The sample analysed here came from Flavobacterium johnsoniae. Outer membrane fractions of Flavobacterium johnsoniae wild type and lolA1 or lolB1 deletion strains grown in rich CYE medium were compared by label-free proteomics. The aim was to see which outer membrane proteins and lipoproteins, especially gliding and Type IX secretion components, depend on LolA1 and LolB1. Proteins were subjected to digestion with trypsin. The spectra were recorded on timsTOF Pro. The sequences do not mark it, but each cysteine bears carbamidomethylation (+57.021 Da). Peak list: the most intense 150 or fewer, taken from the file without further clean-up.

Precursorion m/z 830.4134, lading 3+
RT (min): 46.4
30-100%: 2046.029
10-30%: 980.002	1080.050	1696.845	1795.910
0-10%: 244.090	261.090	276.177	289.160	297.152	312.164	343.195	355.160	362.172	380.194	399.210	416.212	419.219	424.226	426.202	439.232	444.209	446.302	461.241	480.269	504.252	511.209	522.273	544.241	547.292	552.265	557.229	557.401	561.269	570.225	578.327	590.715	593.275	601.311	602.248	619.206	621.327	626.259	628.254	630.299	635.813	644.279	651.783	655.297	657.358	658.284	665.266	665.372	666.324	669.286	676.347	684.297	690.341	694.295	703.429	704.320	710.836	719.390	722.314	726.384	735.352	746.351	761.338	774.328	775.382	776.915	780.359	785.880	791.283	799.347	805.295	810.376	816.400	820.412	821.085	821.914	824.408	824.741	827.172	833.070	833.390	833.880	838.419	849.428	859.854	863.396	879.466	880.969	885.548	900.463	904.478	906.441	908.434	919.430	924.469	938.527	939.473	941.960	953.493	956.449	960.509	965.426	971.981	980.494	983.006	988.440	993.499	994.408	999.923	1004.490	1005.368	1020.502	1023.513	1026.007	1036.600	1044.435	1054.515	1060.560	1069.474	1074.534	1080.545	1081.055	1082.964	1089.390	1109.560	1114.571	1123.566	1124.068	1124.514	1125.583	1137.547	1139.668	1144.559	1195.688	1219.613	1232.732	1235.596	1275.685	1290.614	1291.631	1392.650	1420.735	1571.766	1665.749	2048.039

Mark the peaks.
578.33	y(5)
953.49	y(8)
719.39	y(12)++
776.92	y(13)++
820.41	y(14)++
1696.85	y(15)
1795.91	y(16)
980.00	y(17)++
2046.03	y(18)
1023.51	y(18)++
1080.05	y(19)++
1123.57	y(20)++
244.09	b(3)
444.21	b(5)
694.30	b(7)
1665.75	b(16)
833.39	b(16)++
956.45	b(18)++
1420.74	y(12)-NH3
1114.57	y(20)-H2O++
426.20	b(5)-H2O
919.43	b(10)-H2O
416.21	a(5)
824.41	precursor-H2O+++
824.74	precursor-H2O+++ isotope
1080.55	y(19)++ isotope
1081.06	y(19)++ 2nd isotope

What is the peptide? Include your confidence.
DGASISYVGSDENIKEFVVFANK
Assignment confidence: 99%

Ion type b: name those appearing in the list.
b3, b5, b7, b16 and b18.

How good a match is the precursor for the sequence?
Expected m/z 830.4113; deviation +2.5 ppm.

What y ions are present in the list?
y5, y8, y12, y13, y14, y15, y16, y17, y18, y19 and y20.